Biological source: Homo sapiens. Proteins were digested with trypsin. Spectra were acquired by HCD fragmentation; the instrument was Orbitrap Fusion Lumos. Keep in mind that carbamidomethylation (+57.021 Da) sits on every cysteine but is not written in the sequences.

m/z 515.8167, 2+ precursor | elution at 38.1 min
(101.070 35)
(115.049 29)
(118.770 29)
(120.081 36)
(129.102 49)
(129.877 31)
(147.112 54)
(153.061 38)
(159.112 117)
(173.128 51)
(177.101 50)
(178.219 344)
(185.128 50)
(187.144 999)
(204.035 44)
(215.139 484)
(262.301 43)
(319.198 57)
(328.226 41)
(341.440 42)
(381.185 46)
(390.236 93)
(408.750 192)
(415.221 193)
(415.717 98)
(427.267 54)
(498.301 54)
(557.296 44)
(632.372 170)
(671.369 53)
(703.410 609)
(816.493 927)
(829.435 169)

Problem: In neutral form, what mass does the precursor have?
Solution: (m/z − 1.00728) × 2 = 1029.619 Da.

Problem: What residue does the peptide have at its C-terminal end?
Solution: Lysine (K).

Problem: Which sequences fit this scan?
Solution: TLIAK(+114.04)ATAK (confidence 0.99)

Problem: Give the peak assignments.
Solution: y1-H2O+ (129.102); y1+ (147.112); int. IA (185.128); a2+ (187.144); b2+ (215.139); y3+ (319.198); b3+ (328.226); y4+ (390.236); y7++ (408.750); int. IAK(+114.04) (427.267); int. IAK(+114.04)A (498.301); y5+ (632.372); y6+ (703.410); y7+ (816.493)

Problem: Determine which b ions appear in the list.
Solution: b2 and b3.

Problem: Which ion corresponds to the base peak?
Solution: The ion at m/z 187.144 is a2+, corresponding to the first 2 residues (TL), charge 1+, minus CO.

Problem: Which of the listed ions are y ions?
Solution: y1, y3, y4, y5, y6 and y7.